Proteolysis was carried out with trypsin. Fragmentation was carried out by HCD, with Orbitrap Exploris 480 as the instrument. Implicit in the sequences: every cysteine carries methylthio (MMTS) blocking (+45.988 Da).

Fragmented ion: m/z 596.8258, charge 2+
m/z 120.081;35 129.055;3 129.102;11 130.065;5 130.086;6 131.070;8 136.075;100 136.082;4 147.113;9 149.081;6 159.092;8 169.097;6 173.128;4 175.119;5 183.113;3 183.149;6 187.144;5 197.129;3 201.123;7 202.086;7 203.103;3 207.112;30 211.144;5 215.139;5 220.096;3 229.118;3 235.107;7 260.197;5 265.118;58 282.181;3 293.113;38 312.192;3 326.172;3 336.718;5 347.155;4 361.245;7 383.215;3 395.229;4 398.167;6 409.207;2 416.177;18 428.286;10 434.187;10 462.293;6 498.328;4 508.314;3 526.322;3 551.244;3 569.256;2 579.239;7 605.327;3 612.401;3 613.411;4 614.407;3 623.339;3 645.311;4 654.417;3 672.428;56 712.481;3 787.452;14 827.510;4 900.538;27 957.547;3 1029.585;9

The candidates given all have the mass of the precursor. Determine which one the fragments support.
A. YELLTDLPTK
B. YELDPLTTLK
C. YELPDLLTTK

The answer is YELDPLTTLK, option B.

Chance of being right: 0.99
Peak identities: 147.113 y1 | 260.197 y2 | 361.245 y3 | 462.293 y4 | 672.428 y6 | 336.718 y6^2 | 787.452 y7 | 900.538 y8 | 1029.585 y9 | 293.113 b2 | 129.102 y1-H2O | 130.086 y1-NH3 | 654.417 y6-H2O | 265.118 a2 | 183.149 internal PL-CO | 187.144 internal LT-CO | 197.129 internal LT-H2O | 201.123 internal LD-CO | 203.103 internal TT | 211.144 internal PL | 215.139 internal LT | 229.118 internal LD | 312.192 internal PLT | 326.172 internal LDP | 526.322 internal PLTTL | 136.075 imm. Y